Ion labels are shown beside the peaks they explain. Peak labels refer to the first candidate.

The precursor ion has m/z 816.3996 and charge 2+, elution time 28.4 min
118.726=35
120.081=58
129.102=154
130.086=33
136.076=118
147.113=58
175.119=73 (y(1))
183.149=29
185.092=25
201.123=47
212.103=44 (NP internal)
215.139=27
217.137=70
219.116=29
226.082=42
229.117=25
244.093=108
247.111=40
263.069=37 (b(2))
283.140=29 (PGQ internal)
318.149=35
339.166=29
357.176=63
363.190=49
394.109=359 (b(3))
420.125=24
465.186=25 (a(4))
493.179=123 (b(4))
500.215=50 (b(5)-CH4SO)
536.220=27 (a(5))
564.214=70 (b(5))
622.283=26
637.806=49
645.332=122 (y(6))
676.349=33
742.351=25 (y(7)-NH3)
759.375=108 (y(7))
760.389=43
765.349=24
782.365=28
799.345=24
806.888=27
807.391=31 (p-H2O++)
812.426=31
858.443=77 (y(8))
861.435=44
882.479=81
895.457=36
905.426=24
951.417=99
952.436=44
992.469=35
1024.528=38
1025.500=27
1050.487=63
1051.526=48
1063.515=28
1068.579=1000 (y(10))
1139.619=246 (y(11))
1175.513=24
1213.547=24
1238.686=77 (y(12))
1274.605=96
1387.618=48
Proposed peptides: {"DM[Oxidation]MVAPIVNPGQTSR": 0.80, "DMM[Oxidation]VAPIVNPGQTSR": 0.15}
The site of the modification is ambiguous.

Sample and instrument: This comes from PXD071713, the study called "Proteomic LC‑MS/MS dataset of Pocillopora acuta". The sample derives from Pocillopora acuta. The sample: material: whole larvae (pool of 10); time: stage 4 settler. The protein sample was treated with trypsin for digestion. MS2 spectra: HCD, acquired on Q Exactive HF.